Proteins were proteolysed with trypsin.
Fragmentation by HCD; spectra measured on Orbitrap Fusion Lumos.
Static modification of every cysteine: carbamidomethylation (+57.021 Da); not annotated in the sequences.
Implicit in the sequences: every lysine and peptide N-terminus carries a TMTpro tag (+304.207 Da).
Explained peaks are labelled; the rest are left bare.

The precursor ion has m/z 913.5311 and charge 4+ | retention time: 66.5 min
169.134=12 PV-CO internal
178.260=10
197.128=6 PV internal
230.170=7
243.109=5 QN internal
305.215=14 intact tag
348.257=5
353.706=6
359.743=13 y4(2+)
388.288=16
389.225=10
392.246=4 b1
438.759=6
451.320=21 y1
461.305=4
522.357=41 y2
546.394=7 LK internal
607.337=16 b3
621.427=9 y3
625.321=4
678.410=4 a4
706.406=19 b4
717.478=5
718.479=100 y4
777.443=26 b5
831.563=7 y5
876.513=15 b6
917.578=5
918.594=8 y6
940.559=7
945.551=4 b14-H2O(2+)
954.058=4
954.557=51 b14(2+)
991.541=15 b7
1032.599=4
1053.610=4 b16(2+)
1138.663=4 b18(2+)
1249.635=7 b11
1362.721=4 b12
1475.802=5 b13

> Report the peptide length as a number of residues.
28 residues.

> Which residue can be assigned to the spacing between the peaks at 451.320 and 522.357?
That is a gap of 71.037, so it matches alanine (A) (residue mass 71.037).

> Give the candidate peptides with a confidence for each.
STNVAVDSGGGLLKPTVASQNQSLPVAK
Confidence in the match: 99%
Close rivals: none

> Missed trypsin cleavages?
Zero.